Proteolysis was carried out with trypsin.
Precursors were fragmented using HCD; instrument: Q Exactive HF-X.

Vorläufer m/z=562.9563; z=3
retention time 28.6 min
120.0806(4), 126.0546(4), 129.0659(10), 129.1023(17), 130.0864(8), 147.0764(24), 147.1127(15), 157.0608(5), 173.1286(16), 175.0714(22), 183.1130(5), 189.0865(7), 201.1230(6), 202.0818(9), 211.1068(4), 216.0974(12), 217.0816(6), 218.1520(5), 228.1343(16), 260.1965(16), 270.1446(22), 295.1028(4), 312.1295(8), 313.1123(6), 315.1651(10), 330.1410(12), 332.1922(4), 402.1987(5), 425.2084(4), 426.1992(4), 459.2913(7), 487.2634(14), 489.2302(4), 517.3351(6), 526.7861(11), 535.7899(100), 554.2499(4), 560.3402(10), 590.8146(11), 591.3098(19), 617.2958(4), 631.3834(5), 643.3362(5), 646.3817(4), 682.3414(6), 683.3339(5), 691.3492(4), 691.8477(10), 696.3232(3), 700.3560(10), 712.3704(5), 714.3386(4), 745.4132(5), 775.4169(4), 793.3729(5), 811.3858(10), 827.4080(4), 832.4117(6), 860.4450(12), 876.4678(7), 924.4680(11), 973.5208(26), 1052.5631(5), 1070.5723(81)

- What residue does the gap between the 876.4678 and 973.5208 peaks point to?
  Gap of 97.0530 observed, consistent with residue mass 97.0528 for proline (P).

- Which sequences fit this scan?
  1. SSLNSQPPTEEKEIK (confidence 99%)

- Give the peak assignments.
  {"535.7899": "y9(2+)", "1070.5723": "y9", "973.5208": "y8", "147.0764": "a2", "270.1446": "b3-H2O", "175.0714": "b2", "591.3098": "y10-NH3(2+)", "129.1023": "y1-H2O", "260.1965": "y2", "173.1286": "internal SL-CO", "228.1343": "internal LN", "147.1127": "y1", "487.2634": "y8(2+)", "216.0974": "internal SQ", "330.1410": "internal NSQ", "526.7861": "y9-H2O(2+)", "590.8146": "y10-H2O(2+)", "700.3560": "y12(2+)", "315.1651": "internal SLN", "691.8477": "y12-NH3(2+)", "202.0818": "internal NS", "312.1295": "internal NSQ-H2O", "130.0864": "y1-NH3", "876.4678": "y7", "517.3351": "y4", "201.1230": "internal SL", "682.3414": "internal PPTEEK", "1052.5631": "y9-H2O", "183.1130": "internal SL-H2O", "157.0608": "b2-H2O", "643.3362": "y11(2+)", "402.1987": "b4", "646.3817": "y5", "775.4169": "y6", "714.3386": "b7", "489.2302": "b5", "691.3492": "y12-H2O(2+)"}

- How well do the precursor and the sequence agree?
  Error in ppm: -0.1 (calculated m/z 562.9563).

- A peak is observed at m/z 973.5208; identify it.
  m/z 973.5208 corresponds to y8, i.e. the last 8 residues (PTEEKEIK), charge 1+.

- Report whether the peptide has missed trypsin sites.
  Missed after K12; count 1.